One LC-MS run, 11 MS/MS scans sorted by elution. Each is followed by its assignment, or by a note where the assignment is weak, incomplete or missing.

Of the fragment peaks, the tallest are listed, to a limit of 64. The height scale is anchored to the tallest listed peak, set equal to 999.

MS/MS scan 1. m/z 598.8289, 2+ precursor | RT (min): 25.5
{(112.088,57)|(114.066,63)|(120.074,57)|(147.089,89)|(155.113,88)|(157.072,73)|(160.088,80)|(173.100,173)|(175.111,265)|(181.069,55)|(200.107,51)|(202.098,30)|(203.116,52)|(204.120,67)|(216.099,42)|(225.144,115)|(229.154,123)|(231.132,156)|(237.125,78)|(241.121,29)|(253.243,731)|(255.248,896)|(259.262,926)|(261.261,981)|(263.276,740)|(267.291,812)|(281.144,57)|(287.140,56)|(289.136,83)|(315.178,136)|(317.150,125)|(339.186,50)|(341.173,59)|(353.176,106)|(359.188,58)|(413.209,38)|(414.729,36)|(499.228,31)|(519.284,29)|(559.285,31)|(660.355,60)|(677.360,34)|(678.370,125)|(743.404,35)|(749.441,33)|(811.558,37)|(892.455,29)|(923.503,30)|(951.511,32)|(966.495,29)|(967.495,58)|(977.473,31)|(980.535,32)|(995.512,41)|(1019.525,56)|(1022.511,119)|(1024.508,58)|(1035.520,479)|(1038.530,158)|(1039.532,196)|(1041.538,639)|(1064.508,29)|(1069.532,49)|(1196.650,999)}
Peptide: (+304.21)-GASGTVSSAR
Match confidence: fairly high, 90%
Ion assignments:
| m/z | ion |
|---|---|
| 519.28 | y(5) |
| 677.36 | y(7) |
| 339.19 | y(7)^2 |
| 678.37 | b(5) |
| 951.51 | b(8) |
| 315.18 | y(3)-18 |
| 660.36 | b(5)-18 |
| 112.09 | imm. R-17 |

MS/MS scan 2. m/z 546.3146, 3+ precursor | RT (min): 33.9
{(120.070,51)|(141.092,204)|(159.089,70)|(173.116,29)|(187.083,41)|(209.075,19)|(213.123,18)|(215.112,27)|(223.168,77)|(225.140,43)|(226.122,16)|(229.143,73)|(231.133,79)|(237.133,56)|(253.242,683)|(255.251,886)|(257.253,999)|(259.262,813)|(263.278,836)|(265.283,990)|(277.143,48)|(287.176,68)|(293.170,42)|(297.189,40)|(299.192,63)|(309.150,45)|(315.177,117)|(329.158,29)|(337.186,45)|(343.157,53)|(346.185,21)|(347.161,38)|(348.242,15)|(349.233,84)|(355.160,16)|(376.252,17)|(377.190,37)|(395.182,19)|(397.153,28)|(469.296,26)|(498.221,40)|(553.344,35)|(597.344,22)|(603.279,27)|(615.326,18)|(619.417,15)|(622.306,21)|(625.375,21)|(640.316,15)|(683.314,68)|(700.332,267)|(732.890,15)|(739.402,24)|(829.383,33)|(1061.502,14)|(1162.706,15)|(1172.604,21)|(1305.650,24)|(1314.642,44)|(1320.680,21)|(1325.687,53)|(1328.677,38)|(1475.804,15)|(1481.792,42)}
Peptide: (+304.21)-AK(+304.21)EPAGENGR
Match confidence: fairly high, 90%
Ion assignments:
| m/z | ion |
|---|---|
| 346.19 | y(3) |
| 603.28 | y(6) |
| 700.33 | y(7) |
| 829.38 | y(8) |
| 376.25 | b(1) |
| 469.30 | b(3)^2 |
| 553.34 | b(5)^2 |
| 1162.71 | b(6) |
| 215.11 | y(2)-17 |
| 329.16 | y(3)-17 |
| 683.31 | y(7)-17 |

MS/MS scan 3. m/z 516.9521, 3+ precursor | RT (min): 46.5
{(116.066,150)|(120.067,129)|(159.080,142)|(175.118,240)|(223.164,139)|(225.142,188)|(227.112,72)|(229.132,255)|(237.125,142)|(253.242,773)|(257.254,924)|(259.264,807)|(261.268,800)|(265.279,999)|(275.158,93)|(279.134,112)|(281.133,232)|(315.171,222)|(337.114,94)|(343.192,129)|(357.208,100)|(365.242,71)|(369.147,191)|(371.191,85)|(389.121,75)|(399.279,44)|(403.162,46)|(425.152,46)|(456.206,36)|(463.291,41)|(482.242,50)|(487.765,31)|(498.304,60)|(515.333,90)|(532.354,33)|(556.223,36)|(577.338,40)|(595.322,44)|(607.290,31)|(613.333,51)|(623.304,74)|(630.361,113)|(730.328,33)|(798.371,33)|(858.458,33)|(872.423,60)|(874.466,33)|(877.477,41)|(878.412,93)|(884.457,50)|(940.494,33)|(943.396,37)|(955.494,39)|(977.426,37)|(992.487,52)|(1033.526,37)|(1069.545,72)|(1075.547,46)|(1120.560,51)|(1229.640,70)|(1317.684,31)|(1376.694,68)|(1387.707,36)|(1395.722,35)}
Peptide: (+304.21)-GTNADRDNLIR
Match confidence: fairly high, 90%
Ion assignments:
| m/z | ion |
|---|---|
| 175.12 | y(1) |
| 515.33 | y(4) |
| 630.36 | y(5) |
| 463.29 | b(2) |
| 577.34 | b(3) |
| 498.30 | y(4)-17 |
| 613.33 | y(5)-17 |
| 884.46 | y(7)-17 |
| 955.49 | y(8)-17 |
| 1069.55 | y(9)-17 |

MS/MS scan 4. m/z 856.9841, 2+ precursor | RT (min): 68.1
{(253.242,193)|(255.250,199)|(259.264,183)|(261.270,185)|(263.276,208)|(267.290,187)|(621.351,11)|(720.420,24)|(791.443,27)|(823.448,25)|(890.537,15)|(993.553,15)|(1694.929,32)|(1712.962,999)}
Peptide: (+304.21)-TTNVAVEENK(+304.21)
Match confidence: fairly high, 90%
Ion assignments:
| m/z | ion |
|---|---|
| 823.45 | y(4) |
| 993.55 | y(6) |
| 621.35 | b(3) |
| 720.42 | b(4) |
| 1712.96 | precursor |

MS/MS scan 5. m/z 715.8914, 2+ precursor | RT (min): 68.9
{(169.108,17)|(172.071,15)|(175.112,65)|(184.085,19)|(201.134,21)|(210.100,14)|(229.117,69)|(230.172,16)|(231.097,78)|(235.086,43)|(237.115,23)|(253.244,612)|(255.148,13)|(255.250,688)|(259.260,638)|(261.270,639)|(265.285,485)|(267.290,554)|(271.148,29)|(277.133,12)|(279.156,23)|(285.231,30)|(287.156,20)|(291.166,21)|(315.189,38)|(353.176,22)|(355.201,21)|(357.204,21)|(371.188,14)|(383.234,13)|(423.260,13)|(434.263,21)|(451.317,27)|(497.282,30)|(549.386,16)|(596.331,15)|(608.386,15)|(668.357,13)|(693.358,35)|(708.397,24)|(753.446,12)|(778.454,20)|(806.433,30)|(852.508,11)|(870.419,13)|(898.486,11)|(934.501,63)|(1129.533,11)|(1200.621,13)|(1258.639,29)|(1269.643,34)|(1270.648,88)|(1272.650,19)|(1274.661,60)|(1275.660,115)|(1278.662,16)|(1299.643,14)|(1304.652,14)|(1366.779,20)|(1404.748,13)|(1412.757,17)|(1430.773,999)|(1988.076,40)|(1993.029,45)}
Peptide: (+304.21)-EVC(+57.02)LQPQPR
Match confidence: fairly high, 90%
Ion assignments:
| m/z | ion |
|---|---|
| 497.28 | y(4) |
| 434.26 | b(1) |
| 693.36 | b(3) |
| 806.43 | b(4) |
| 934.50 | b(5) |
| 255.15 | y(2)-17 |
| 1430.77 | precursor |

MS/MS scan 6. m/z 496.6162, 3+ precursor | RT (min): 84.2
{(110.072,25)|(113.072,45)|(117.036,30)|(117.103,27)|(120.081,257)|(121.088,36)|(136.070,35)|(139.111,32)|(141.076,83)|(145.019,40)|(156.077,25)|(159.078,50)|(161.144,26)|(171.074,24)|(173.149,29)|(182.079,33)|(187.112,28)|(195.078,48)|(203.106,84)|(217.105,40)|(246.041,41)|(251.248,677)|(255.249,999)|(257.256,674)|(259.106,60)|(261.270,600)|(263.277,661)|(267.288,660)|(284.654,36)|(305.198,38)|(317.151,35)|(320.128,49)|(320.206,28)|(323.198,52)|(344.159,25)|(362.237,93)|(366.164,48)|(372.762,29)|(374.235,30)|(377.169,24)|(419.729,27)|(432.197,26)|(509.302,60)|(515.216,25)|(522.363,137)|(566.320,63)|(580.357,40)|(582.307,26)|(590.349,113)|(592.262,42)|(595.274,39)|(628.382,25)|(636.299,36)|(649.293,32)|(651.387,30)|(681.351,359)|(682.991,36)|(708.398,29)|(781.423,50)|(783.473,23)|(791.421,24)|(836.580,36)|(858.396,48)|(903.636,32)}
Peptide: (+304.21)-GFGDVGEAK(+304.21)
Match confidence: fairly high, 90%
Ion assignments:
| m/z | ion |
|---|---|
| 522.36 | y(2) |
| 651.39 | y(3) |
| 362.24 | b(1) |
| 509.30 | b(2) |
| 566.32 | b(3) |
| 681.35 | b(4) |
| 120.08 | imm. F |

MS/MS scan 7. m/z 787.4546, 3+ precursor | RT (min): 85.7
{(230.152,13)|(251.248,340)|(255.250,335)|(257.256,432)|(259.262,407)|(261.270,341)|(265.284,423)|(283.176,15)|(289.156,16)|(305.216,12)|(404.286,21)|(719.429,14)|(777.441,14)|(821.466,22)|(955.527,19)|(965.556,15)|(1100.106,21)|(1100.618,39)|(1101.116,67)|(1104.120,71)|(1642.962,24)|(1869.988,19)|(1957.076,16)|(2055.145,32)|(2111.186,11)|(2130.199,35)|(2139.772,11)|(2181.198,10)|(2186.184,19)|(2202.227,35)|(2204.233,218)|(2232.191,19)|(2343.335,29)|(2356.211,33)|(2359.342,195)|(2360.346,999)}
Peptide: (+304.21)-VSLDSEQGVK(+304.21)EEK(+304.21)
Match confidence: fairly high, 90%
Ion assignments:
| m/z | ion |
|---|---|
| 821.47 | y(9)^2 |
| 1957.08 | y(12) |
| 404.29 | b(1) |
| 719.43 | b(4) |
| 955.53 | b(12)^2 |
| 2360.35 | precursor |
| 305.22 | whole tag |

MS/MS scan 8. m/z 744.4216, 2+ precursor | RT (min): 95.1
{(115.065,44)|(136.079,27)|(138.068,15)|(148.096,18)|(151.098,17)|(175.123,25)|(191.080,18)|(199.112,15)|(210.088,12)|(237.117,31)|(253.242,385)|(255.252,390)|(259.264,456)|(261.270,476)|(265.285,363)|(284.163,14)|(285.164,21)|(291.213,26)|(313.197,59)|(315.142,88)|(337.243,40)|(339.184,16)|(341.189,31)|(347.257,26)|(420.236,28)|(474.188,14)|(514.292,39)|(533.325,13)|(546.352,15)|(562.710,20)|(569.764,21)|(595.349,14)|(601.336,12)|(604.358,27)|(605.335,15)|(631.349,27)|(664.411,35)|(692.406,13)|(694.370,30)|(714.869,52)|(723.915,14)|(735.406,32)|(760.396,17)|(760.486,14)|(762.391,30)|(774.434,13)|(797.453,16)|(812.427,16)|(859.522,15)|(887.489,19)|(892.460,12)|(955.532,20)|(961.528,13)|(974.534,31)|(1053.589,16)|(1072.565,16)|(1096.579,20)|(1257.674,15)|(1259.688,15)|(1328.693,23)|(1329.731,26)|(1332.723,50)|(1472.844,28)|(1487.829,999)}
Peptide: (+304.21)-DLASPVSPELR
Match confidence: fairly high, 90%
Ion assignments:
| m/z | ion |
|---|---|
| 514.29 | y(4) |
| 601.34 | y(5) |
| 797.45 | y(7) |
| 955.53 | y(9) |
| 420.24 | b(1) |
| 533.33 | b(2) |
| 604.36 | b(3) |
| 974.53 | b(7) |
| 1053.59 | b(8)-18 |
| 735.41 | precursor-18^2 |
| 1487.83 | precursor |

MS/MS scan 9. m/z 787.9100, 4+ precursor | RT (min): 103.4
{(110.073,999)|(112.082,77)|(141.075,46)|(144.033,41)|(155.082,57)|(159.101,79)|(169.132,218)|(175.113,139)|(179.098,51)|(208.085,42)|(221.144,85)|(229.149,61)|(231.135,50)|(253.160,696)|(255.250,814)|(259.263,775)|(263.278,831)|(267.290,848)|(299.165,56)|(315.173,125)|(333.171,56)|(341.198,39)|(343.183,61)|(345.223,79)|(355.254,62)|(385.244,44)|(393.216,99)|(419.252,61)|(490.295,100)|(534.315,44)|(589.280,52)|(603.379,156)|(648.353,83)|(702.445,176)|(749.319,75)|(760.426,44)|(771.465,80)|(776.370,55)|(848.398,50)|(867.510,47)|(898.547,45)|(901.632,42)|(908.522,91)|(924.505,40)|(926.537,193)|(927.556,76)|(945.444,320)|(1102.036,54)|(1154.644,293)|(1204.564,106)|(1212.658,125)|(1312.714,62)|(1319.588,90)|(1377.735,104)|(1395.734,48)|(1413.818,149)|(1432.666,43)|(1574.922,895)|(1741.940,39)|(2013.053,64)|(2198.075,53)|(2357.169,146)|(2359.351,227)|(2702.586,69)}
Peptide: (+304.21)-NALVSHLDGTTPVC(+57.02)EDIGRSLLTYGR
Match confidence: fairly high, 90%
Ion assignments:
| m/z | ion |
|---|---|
| 419.25 | b(1) |
| 490.30 | b(2) |
| 603.38 | b(3) |
| 702.45 | b(4) |
| 926.54 | b(6) |
| 1154.64 | b(8) |
| 1312.71 | b(10) |
| 1377.74 | b(23)^2 |
| 771.47 | b(5)-18 |
| 908.52 | b(6)-18 |
| 648.35 | b(10)-17^2 |
| 1395.73 | b(11)-18 |
| 898.55 | a(6) |
| 110.07 | imm. H |

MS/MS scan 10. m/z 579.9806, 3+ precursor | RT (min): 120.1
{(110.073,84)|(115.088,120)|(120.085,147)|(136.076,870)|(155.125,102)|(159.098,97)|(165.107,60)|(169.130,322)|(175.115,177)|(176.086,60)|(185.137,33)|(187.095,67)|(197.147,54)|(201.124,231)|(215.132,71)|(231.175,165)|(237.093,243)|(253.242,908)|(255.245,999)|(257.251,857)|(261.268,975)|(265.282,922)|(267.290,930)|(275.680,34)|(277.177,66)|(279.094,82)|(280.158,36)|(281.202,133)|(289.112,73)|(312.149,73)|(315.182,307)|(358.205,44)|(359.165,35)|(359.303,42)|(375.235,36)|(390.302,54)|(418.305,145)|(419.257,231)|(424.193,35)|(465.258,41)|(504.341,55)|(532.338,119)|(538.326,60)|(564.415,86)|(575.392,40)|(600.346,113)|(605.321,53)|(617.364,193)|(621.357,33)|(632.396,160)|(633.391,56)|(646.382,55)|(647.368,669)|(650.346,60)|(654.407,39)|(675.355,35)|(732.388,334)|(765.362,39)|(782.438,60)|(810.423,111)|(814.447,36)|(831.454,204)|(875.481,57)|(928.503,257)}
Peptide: (+304.21)-NIDYPVDLEISR
Match confidence: high, 99%
Ion assignments:
| m/z | ion |
|---|---|
| 375.24 | y(3) |
| 617.36 | y(5) |
| 732.39 | y(6) |
| 831.45 | y(7) |
| 928.50 | y(8) |
| 419.26 | b(1) |
| 532.34 | b(2) |
| 647.37 | b(3) |
| 810.42 | b(4) |
| 358.21 | y(3)-17 |
| 600.35 | y(5)-17 |
| 504.34 | a(2) |
| 782.44 | a(4) |
| 136.08 | imm. Y |

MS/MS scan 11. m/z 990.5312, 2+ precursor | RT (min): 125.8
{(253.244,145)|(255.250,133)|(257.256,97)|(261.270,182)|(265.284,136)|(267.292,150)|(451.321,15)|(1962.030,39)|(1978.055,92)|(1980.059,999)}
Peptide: (+304.21)-SYNDELQFLDK(+304.21)
Match confidence: low, 60%
Ion assignments:
| m/z | ion |
|---|---|
| 451.32 | y(1) |
| 1980.06 | precursor |

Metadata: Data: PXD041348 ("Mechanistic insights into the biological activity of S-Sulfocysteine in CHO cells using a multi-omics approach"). organism=Cricetulus griseus. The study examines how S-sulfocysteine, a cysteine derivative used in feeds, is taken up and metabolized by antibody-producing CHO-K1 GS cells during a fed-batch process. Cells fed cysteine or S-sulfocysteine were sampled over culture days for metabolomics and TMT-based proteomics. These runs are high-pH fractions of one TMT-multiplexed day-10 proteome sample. For digestion, trypsin was used. Measured on timsTOF Pro.